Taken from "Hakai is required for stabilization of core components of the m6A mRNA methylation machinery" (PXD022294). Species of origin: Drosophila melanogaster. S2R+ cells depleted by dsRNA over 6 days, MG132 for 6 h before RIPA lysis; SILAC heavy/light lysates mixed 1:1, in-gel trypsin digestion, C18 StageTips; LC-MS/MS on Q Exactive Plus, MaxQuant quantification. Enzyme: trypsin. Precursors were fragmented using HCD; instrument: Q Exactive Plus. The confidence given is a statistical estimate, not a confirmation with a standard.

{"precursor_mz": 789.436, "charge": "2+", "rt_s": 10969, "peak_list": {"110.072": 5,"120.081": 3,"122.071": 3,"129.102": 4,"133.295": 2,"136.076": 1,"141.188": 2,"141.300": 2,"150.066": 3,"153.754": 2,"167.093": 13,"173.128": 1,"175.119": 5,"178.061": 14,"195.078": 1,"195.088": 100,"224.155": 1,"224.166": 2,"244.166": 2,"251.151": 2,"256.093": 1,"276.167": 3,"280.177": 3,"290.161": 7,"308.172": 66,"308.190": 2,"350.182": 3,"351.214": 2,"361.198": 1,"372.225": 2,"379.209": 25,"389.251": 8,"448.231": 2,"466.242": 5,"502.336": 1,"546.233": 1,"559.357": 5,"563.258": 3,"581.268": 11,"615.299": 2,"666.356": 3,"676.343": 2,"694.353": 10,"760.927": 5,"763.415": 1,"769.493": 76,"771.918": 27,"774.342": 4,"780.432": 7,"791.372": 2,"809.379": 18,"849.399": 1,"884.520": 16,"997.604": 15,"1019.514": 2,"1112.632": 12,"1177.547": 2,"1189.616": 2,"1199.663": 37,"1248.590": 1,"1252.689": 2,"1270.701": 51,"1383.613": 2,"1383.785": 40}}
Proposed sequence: GHLASDLDPLGILTR, very high, 99%
Calculated mass: 1576.8573 Da | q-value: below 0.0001 | Protein match: 2-oxoglutarate dehydrogenase, mitochondrial (Ogdh1, Q8IQQ0)
Annotated peaks: 195.088 (b2), 769.493 (y7), 308.172 (b3), 1270.701 (y12), 1383.785 (y13), 1199.663 (y11), 379.209 (b4), 809.379 (b8), 884.520 (y8), 997.604 (y9), 167.093 (a2), 1112.632 (y10), 581.268 (b6), 694.353 (b7), 389.251 (y3), 780.432 (prec-H2O++), 290.161 (b3-H2O), 466.242 (b5), 175.119 (y1), 559.357 (y5), 110.072 (imm H), 760.927 (y14++), 666.356 (a7), 280.177 (a3), 563.258 (b6-H2O), 276.167 (y2), 676.343 (b7-H2O), 351.214 (a4), 448.231 (b5-H2O), 1252.689 (y12-H2O), 1019.514 (b10), 251.151 (internal-HL), 1189.616 (b12), 791.372 (b8-H2O), 372.225 (y3-NH3), 502.336 (y4), 361.198 (b4-H2O)